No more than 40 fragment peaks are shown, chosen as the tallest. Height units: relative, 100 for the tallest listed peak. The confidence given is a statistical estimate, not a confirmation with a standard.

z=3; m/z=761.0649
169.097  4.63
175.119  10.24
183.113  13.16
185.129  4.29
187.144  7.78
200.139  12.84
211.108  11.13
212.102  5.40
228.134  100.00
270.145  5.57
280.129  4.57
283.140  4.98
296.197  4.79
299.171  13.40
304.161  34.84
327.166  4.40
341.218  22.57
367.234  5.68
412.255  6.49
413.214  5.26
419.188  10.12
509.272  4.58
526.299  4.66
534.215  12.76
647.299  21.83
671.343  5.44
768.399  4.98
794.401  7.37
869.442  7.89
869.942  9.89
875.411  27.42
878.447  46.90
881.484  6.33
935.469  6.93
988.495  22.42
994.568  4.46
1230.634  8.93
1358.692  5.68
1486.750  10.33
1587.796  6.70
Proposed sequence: LNIANPATGAQK[GG]LLDIDDER
ID confidence: almost certain
Other possibilities: nothing close
Mods: a diglycine remnant of ubiquitin on K12; Elemental formula: C96H161N29O35; Calculated monoisotopic mass: 2280.1710 Da; Mass error: +0.8 ppm; Cleavages seen: 15 of 19; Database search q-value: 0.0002; From protein: 40S ribosomal protein S6 (A0A0F7SYU1); Protein's organism: Phaffia rhodozyma; Observed mass: 2280.173 Da; Order taken from the database: L1-N2, P6-A7, G9-A10, L14-D15
Annotated peaks: 175.119 is y1 | 304.161 is y2 | 419.188 is y3 | 534.215 is y4 | 647.299 is y5 | 875.411 is y7 | 988.495 is y8 | 1230.634 is y9 | 1358.692 is y10 | 1486.750 is y12 | 1587.796 is y13 | 794.401 is y13^2 | 878.447 is y15^2 | 935.469 is y16^2 | 228.134 is b2 | 341.218 is b3 | 412.255 is b4 | 526.299 is b5 | 869.442 is y15-H2O^2 | 869.942 is y15-NH3^2 | 211.108 is b2-NH3 | 509.272 is b5-NH3 | 200.139 is a2 | 169.097 is int. PA | 185.129 is int. IA | 212.102 is int. NP | 270.145 is int. PAT | 283.140 is int. ANP | 299.171 is int. NIA | 327.166 is int. PATG | 413.214 is int. NIAN

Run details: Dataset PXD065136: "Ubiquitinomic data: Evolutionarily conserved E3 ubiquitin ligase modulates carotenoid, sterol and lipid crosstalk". This one is from Phaffia rhodozyma. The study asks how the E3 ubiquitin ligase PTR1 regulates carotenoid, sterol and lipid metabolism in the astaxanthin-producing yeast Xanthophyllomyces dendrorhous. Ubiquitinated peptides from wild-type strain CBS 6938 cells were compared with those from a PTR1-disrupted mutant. Conditions of this sample: strain: CBS 6938; genotype: wild type; material: cells; time: 12 h culture; extract: K-ε-GG ubiquitin remnant peptide enrichment. Cleavage enzyme: trypsin. Instrument: Q Exactive HF-X, HCD.